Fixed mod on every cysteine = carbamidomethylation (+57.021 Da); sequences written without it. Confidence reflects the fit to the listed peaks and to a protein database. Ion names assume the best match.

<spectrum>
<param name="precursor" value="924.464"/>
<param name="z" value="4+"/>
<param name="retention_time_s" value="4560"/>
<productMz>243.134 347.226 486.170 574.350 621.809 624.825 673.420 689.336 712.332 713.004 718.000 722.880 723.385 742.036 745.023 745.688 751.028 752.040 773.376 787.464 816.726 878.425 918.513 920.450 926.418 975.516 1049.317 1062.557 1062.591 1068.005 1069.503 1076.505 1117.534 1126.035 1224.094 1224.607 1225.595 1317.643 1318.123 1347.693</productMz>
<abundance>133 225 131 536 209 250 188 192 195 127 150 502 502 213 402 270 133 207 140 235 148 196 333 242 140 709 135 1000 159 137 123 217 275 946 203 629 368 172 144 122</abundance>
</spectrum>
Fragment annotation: nothing assigned
Peptide matches: unassigned
Measured neutral mass: 3693.827 Da

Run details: The biological material was derived from Homo sapiens. The peptides result from digestion with trypsin. Instrument of acquisition: autoflex.